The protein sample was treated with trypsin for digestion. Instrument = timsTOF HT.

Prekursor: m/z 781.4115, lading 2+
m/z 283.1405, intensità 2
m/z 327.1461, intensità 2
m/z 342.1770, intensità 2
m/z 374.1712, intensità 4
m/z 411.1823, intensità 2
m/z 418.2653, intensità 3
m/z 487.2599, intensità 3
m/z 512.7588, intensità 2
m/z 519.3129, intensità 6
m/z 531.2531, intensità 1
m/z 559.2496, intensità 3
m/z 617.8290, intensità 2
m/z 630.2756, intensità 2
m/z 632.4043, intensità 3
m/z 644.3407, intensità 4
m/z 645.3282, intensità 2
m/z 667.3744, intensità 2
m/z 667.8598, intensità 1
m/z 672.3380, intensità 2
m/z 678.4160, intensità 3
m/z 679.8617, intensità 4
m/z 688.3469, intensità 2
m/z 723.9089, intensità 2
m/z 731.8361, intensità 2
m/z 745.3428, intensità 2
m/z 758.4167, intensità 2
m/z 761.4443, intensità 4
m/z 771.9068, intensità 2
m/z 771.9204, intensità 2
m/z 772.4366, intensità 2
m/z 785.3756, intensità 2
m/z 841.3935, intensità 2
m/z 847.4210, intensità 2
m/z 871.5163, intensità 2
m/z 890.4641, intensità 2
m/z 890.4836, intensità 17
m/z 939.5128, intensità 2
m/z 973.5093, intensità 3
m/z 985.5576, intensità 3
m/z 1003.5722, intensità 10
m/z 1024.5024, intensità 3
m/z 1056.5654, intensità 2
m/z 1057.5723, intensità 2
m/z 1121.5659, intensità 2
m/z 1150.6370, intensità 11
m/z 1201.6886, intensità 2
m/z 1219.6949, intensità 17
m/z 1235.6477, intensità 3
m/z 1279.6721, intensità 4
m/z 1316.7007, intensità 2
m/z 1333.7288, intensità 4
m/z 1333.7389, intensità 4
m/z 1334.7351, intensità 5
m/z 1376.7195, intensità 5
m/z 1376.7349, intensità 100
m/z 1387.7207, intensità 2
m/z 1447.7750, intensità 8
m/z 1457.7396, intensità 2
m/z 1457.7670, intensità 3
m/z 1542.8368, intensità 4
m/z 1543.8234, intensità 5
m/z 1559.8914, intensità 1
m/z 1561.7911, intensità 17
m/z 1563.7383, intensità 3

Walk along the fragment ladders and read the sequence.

Taking the precursor at m/z 781.4115 with its charge of 2+, we get a neutral mass of 1560.808 Da.

y series from the C-terminal end, starting value H2O + H+ (19.018):
y? 418.2653: +399.2475 = an open gap
y? 519.3129: +101.0476 = T
y? 632.4043: +113.0914 = L/I
y? 761.4443: +129.0400 = E
y? 890.4836: +129.0393 = E
y? 1003.5722: +113.0886 = L/I
y? 1150.6370: +147.0648 = F
y? 1279.6721: +129.0351 = E
y? 1376.7349: +97.0628 = P
y? 1447.7750: +71.0401 = A
Intact peptide (MH+) less the final y ion: 114.04 = N

b series, N-terminal end first, starting from the mass of a proton (1.007):
b? 283.1405: +282.1332 = an open gap
b? 559.2496: +276.1091 = tentatively E + F, order unknown
b? 672.3380: +113.0884 = L/I

Result: NAPEFLEELT[399.2475], incomplete where a mass is shown. I and L are not distinguished.

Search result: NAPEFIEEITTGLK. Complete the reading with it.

TGLK accounts for the 399.2475 gap (calc. 399.248).
Calculated mass 1560.804 Da; observed 1560.808 Da.

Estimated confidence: 0.99
Assigned peaks:
418.2653	y4
519.3129	y5
632.4043	y6
761.4443	y7
890.4836	y8
1003.5722	y9
1150.6370	y10
1279.6721	y11
1376.7349	y12
1447.7750	y13
283.1405	b3
559.2496	b5
672.3380	b6
985.5576	y9-18
679.8617	y12-18^2
531.2531	a5
644.3407	a6
374.1712	int. PEF
745.3428	int. PEFIEE
Probably mixed in: NLNPETTLFIIASK, 2+, precursor 780.94. Ions: b3 342.1770, y6 678.4160, y11 1219.6949, y12 1333.7389